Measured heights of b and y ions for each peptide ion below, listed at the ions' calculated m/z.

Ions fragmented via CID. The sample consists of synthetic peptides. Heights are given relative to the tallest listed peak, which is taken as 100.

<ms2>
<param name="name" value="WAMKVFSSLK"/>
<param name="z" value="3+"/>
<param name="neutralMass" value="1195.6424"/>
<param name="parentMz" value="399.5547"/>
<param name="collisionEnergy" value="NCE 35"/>
<peaks>
<Peak mz="147.113" height="3" label="y1"/>
<Peak mz="174.118" height="1" label="y3 2+"/>
<Peak mz="217.634" height="2" label="y4 2+"/>
<Peak mz="258.124" height="7" label="b2"/>
<Peak mz="259.133" height="1" label="b4 2+"/>
<Peak mz="260.197" height="3" label="y2"/>
<Peak mz="291.168" height="16" label="y5 2+"/>
<Peak mz="308.667" height="2" label="b5 2+"/>
<Peak mz="340.703" height="11" label="y6 2+"/>
<Peak mz="347.229" height="5" label="y3"/>
<Peak mz="382.202" height="8" label="b6 2+"/>
<Peak mz="389.164" height="1" label="b3"/>
<Peak mz="404.750" height="4" label="y7 2+"/>
<Peak mz="434.261" height="26" label="y4"/>
<Peak mz="469.234" height="1" label="b8 2+"/>
<Peak mz="470.270" height="53" label="y8 2+"/>
<Peak mz="505.789" height="100" label="y9 2+"/>
<Peak mz="517.259" height="5" label="b4"/>
<Peak mz="525.776" height="4" label="b9 2+"/>
<Peak mz="581.329" height="21" label="y5"/>
<Peak mz="616.328" height="1" label="b5"/>
<Peak mz="680.398" height="6" label="y6"/>
<Peak mz="763.396" height="1" label="b6"/>
<Peak mz="808.493" height="2" label="y7"/>
<Peak mz="850.428" height="1" label="b7"/>
<Peak mz="937.460" height="1" label="b8"/>
<Peak mz="939.533" height="1" label="y8"/>
</peaks>
</ms2>

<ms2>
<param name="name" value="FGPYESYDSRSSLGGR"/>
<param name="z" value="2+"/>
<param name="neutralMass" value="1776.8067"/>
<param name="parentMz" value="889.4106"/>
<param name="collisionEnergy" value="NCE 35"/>
<peaks>
<Peak mz="289.162" height="2" label="y3"/>
<Peak mz="302.150" height="1" label="b3"/>
<Peak mz="402.246" height="4" label="y4"/>
<Peak mz="410.225" height="16" label="y8 2+"/>
<Peak mz="465.213" height="2" label="b4"/>
<Peak mz="489.278" height="6" label="y5"/>
<Peak mz="549.270" height="4" label="y10 2+"/>
<Peak mz="576.310" height="21" label="y6"/>
<Peak mz="592.786" height="43" label="y11 2+"/>
<Peak mz="594.256" height="8" label="b5"/>
<Peak mz="601.759" height="1" label="b10 2+"/>
<Peak mz="645.275" height="6" label="b11 2+"/>
<Peak mz="657.308" height="3" label="y12 2+"/>
<Peak mz="681.288" height="4" label="b6"/>
<Peak mz="732.411" height="2" label="y7"/>
<Peak mz="738.839" height="2" label="y13 2+"/>
<Peak mz="745.333" height="2" label="b13 2+"/>
<Peak mz="773.844" height="1" label="b14 2+"/>
<Peak mz="787.366" height="19" label="y14 2+"/>
<Peak mz="802.355" height="20" label="b15 2+"/>
<Peak mz="815.876" height="7" label="y15 2+"/>
<Peak mz="819.443" height="100" label="y8"/>
<Peak mz="844.351" height="3" label="b7"/>
<Peak mz="934.470" height="3" label="y9"/>
<Peak mz="959.378" height="33" label="b8"/>
<Peak mz="1046.410" height="1" label="b9"/>
<Peak mz="1097.533" height="2" label="y10"/>
<Peak mz="1184.565" height="7" label="y11"/>
<Peak mz="1202.511" height="9" label="b10"/>
<Peak mz="1289.543" height="2" label="b11"/>
<Peak mz="1313.608" height="1" label="y12"/>
<Peak mz="1376.575" height="2" label="b12"/>
<Peak mz="1476.671" height="1" label="y13"/>
<Peak mz="1489.659" height="2" label="b13"/>
<Peak mz="1546.681" height="1" label="b14"/>
<Peak mz="1573.724" height="1" label="y14"/>
<Peak mz="1603.702" height="6" label="b15"/>
</peaks>
</ms2>

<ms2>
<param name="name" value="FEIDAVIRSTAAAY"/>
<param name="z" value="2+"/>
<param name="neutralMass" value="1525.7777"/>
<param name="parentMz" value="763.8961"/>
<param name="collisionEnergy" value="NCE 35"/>
<peaks>
<Peak mz="253.118" height="9" label="y2"/>
<Peak mz="277.118" height="5" label="b2"/>
<Peak mz="324.155" height="5" label="y3"/>
<Peak mz="370.190" height="1" label="y7 2+"/>
<Peak mz="390.202" height="3" label="b3"/>
<Peak mz="395.193" height="6" label="y4"/>
<Peak mz="476.267" height="1" label="y9 2+"/>
<Peak mz="496.240" height="3" label="y5"/>
<Peak mz="505.229" height="4" label="b4"/>
<Peak mz="516.280" height="1" label="b9 2+"/>
<Peak mz="569.299" height="1" label="y11 2+"/>
<Peak mz="576.266" height="4" label="b5"/>
<Peak mz="583.272" height="15" label="y6"/>
<Peak mz="602.322" height="9" label="b11 2+"/>
<Peak mz="625.841" height="3" label="y12 2+"/>
<Peak mz="637.841" height="48" label="b12 2+"/>
<Peak mz="673.359" height="100" label="b13 2+"/>
<Peak mz="675.335" height="15" label="b6"/>
<Peak mz="690.362" height="1" label="y13 2+"/>
<Peak mz="739.373" height="23" label="y7"/>
<Peak mz="788.419" height="9" label="b7"/>
<Peak mz="852.457" height="26" label="y8"/>
<Peak mz="944.520" height="20" label="b8"/>
<Peak mz="951.526" height="11" label="y9"/>
<Peak mz="1022.563" height="6" label="y10"/>
<Peak mz="1031.552" height="7" label="b9"/>
<Peak mz="1132.600" height="22" label="b10"/>
<Peak mz="1137.590" height="7" label="y11"/>
<Peak mz="1203.637" height="29" label="b11"/>
<Peak mz="1250.674" height="5" label="y12"/>
<Peak mz="1274.674" height="27" label="b12"/>
<Peak mz="1345.711" height="5" label="b13"/>
<Peak mz="1379.717" height="1" label="y13"/>
</peaks>
</ms2>

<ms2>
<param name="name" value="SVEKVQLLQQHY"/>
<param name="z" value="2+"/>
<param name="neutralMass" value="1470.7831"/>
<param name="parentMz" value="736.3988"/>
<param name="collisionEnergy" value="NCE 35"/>
<peaks>
<Peak mz="316.150" height="7" label="b3"/>
<Peak mz="319.140" height="30" label="y2"/>
<Peak mz="401.216" height="1" label="y6 2+"/>
<Peak mz="444.245" height="13" label="b4"/>
<Peak mz="447.199" height="8" label="y3"/>
<Peak mz="449.274" height="2" label="b8 2+"/>
<Peak mz="465.246" height="1" label="y7 2+"/>
<Peak mz="513.303" height="1" label="b9 2+"/>
<Peak mz="543.314" height="80" label="b5"/>
<Peak mz="575.257" height="43" label="y4"/>
<Peak mz="577.332" height="3" label="b10 2+"/>
<Peak mz="578.827" height="54" label="y9 2+"/>
<Peak mz="643.349" height="54" label="y10 2+"/>
<Peak mz="645.862" height="80" label="b11 2+"/>
<Peak mz="671.372" height="34" label="b6"/>
<Peak mz="688.341" height="78" label="y5"/>
<Peak mz="784.456" height="43" label="b7"/>
<Peak mz="801.425" height="66" label="y6"/>
<Peak mz="897.540" height="74" label="b8"/>
<Peak mz="929.484" height="76" label="y7"/>
<Peak mz="1025.599" height="32" label="b9"/>
<Peak mz="1028.552" height="100" label="y8"/>
<Peak mz="1153.658" height="33" label="b10"/>
<Peak mz="1156.647" height="12" label="y9"/>
<Peak mz="1285.690" height="11" label="y10"/>
<Peak mz="1290.716" height="1" label="b11"/>
</peaks>
</ms2>

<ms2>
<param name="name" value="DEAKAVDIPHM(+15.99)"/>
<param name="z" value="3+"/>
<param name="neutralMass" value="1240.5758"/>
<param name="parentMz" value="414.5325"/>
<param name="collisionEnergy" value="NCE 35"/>
<peaks>
<Peak mz="152.060" height="1" label="y2 2+"/>
<Peak mz="166.053" height="2" label="y1"/>
<Peak mz="200.586" height="9" label="y3 2+"/>
<Peak mz="222.608" height="1" label="b4 2+"/>
<Peak mz="245.077" height="31" label="b2"/>
<Peak mz="257.128" height="6" label="y4 2+"/>
<Peak mz="258.127" height="1" label="b5 2+"/>
<Peak mz="303.112" height="2" label="y2"/>
<Peak mz="307.661" height="6" label="b6 2+"/>
<Peak mz="314.642" height="5" label="y5 2+"/>
<Peak mz="316.114" height="3" label="b3"/>
<Peak mz="364.176" height="2" label="y6 2+"/>
<Peak mz="365.174" height="17" label="b7 2+"/>
<Peak mz="399.694" height="6" label="y7 2+"/>
<Peak mz="400.165" height="91" label="y3"/>
<Peak mz="421.716" height="8" label="b8 2+"/>
<Peak mz="444.209" height="2" label="b4"/>
<Peak mz="463.742" height="8" label="y8 2+"/>
<Peak mz="470.243" height="1" label="b9 2+"/>
<Peak mz="499.260" height="100" label="y9 2+"/>
<Peak mz="513.249" height="9" label="y4"/>
<Peak mz="515.246" height="7" label="b5"/>
<Peak mz="538.772" height="6" label="b10 2+"/>
<Peak mz="563.782" height="3" label="y10 2+"/>
<Peak mz="614.314" height="7" label="b6"/>
<Peak mz="628.276" height="17" label="y5"/>
<Peak mz="727.344" height="1" label="y6"/>
<Peak mz="729.341" height="40" label="b7"/>
<Peak mz="798.381" height="2" label="y7"/>
<Peak mz="842.425" height="2" label="b8"/>
<Peak mz="939.478" height="1" label="b9"/>
</peaks>
</ms2>

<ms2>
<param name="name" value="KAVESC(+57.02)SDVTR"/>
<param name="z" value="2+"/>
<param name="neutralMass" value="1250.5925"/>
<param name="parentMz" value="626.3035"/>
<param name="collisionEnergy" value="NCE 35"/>
<peaks>
<Peak mz="175.119" height="1" label="y1"/>
<Peak mz="200.139" height="4" label="b2"/>
<Peak mz="258.145" height="1" label="b5 2+"/>
<Peak mz="276.167" height="8" label="y2"/>
<Peak mz="299.208" height="8" label="b3"/>
<Peak mz="338.160" height="1" label="b6 2+"/>
<Peak mz="375.235" height="46" label="y3"/>
<Peak mz="412.682" height="4" label="y7 2+"/>
<Peak mz="428.250" height="12" label="b4"/>
<Peak mz="477.203" height="1" label="y8 2+"/>
<Peak mz="488.724" height="1" label="b9 2+"/>
<Peak mz="490.262" height="8" label="y4"/>
<Peak mz="515.282" height="4" label="b5"/>
<Peak mz="526.737" height="9" label="y9 2+"/>
<Peak mz="539.248" height="1" label="b10 2+"/>
<Peak mz="562.256" height="1" label="y10 2+"/>
<Peak mz="577.294" height="21" label="y5"/>
<Peak mz="675.313" height="3" label="b6"/>
<Peak mz="737.325" height="30" label="y6"/>
<Peak mz="762.345" height="2" label="b7"/>
<Peak mz="824.357" height="100" label="y7"/>
<Peak mz="877.372" height="38" label="b8"/>
<Peak mz="953.399" height="67" label="y8"/>
<Peak mz="976.440" height="9" label="b9"/>
<Peak mz="1052.468" height="66" label="y9"/>
<Peak mz="1077.488" height="8" label="b10"/>
<Peak mz="1123.505" height="76" label="y10"/>
</peaks>
</ms2>

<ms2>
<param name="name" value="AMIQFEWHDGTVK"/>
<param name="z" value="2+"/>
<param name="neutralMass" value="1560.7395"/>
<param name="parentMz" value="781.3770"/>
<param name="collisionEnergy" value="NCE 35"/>
<peaks>
<Peak mz="246.181" height="2" label="y2"/>
<Peak mz="316.169" height="10" label="b3"/>
<Peak mz="328.672" height="3" label="y6 2+"/>
<Peak mz="347.229" height="4" label="y3"/>
<Peak mz="404.250" height="24" label="y4"/>
<Peak mz="444.228" height="9" label="b4"/>
<Peak mz="486.233" height="4" label="y8 2+"/>
<Peak mz="519.277" height="32" label="y5"/>
<Peak mz="522.242" height="9" label="b8 2+"/>
<Peak mz="559.767" height="6" label="y9 2+"/>
<Peak mz="591.296" height="12" label="b5"/>
<Peak mz="608.266" height="7" label="b10 2+"/>
<Peak mz="623.796" height="28" label="y10 2+"/>
<Peak mz="656.336" height="33" label="y6"/>
<Peak mz="680.338" height="100" label="y11 2+"/>
<Peak mz="708.324" height="13" label="b12 2+"/>
<Peak mz="720.339" height="12" label="b6"/>
<Peak mz="745.858" height="55" label="y12 2+"/>
<Peak mz="842.416" height="55" label="y7"/>
<Peak mz="906.418" height="11" label="b7"/>
<Peak mz="971.458" height="55" label="y8"/>
<Peak mz="1043.477" height="13" label="b8"/>
<Peak mz="1118.526" height="84" label="y9"/>
<Peak mz="1158.504" height="31" label="b9"/>
<Peak mz="1215.525" height="9" label="b10"/>
<Peak mz="1246.585" height="30" label="y10"/>
<Peak mz="1316.573" height="9" label="b11"/>
<Peak mz="1359.669" height="13" label="y11"/>
<Peak mz="1415.641" height="12" label="b12"/>
</peaks>
</ms2>

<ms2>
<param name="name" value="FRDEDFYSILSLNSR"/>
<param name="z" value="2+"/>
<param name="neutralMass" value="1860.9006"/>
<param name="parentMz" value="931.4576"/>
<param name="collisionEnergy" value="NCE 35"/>
<peaks>
<Peak mz="262.151" height="1" label="y2"/>
<Peak mz="304.177" height="3" label="b2"/>
<Peak mz="376.194" height="1" label="y3"/>
<Peak mz="419.204" height="6" label="b3"/>
<Peak mz="445.259" height="1" label="y8 2+"/>
<Peak mz="487.206" height="1" label="b7 2+"/>
<Peak mz="489.278" height="2" label="y4"/>
<Peak mz="530.722" height="1" label="b8 2+"/>
<Peak mz="548.246" height="8" label="b4"/>
<Peak mz="576.310" height="7" label="y5"/>
<Peak mz="587.264" height="1" label="b9 2+"/>
<Peak mz="600.325" height="1" label="y10 2+"/>
<Peak mz="663.273" height="74" label="b5"/>
<Peak mz="687.322" height="1" label="b11 2+"/>
<Peak mz="689.394" height="9" label="y6"/>
<Peak mz="722.359" height="1" label="y12 2+"/>
<Peak mz="800.886" height="1" label="b13 2+"/>
<Peak mz="802.478" height="6" label="y7"/>
<Peak mz="810.342" height="3" label="b6"/>
<Peak mz="844.402" height="1" label="b14 2+"/>
<Peak mz="857.923" height="3" label="y14 2+"/>
<Peak mz="889.510" height="12" label="y8"/>
<Peak mz="973.405" height="5" label="b7"/>
<Peak mz="1052.573" height="12" label="y9"/>
<Peak mz="1060.437" height="4" label="b8"/>
<Peak mz="1173.521" height="7" label="b9"/>
<Peak mz="1199.642" height="100" label="y10"/>
<Peak mz="1286.605" height="10" label="b10"/>
<Peak mz="1314.669" height="14" label="y11"/>
<Peak mz="1373.637" height="3" label="b11"/>
<Peak mz="1443.711" height="11" label="y12"/>
<Peak mz="1486.721" height="3" label="b12"/>
<Peak mz="1558.738" height="12" label="y13"/>
<Peak mz="1600.764" height="2" label="b13"/>
<Peak mz="1687.796" height="2" label="b14"/>
<Peak mz="1714.839" height="1" label="y14"/>
</peaks>
</ms2>